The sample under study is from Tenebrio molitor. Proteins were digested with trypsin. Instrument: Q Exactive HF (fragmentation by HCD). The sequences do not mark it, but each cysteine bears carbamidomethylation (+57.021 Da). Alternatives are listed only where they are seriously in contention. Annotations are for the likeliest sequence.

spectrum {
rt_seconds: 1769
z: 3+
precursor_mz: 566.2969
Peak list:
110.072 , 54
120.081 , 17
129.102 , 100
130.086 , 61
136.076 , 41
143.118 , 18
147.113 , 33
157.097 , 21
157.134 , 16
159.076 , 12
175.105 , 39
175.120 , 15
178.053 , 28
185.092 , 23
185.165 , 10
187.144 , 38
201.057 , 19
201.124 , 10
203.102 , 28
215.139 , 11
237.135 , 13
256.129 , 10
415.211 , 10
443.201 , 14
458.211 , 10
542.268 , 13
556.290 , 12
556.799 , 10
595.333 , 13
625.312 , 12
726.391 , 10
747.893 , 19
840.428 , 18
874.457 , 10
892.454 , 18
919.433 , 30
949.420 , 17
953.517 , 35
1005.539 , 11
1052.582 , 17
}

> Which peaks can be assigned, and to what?
mz,ion
110.072,H immonium
129.102,y1-H2O
130.086,y1-NH3
136.076,Y immonium
147.113,y1
175.105,a2
185.092,b2-H2O
203.102,b2
237.135,internal HV
256.129,b3-H2O
443.201,internal AYAH
726.391,y6
747.893,y13++
840.428,y7
953.517,y8
1052.582,y9

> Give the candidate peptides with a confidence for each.
1. TTAYAHVLNTNQHVK (confidence 99%)

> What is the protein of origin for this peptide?
Uncharacterized protein (GEV33_013229, A0A8J6H805), residues 676 to 690.

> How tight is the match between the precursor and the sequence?
Against the calculated m/z of 566.2970, the error is -0.2 ppm.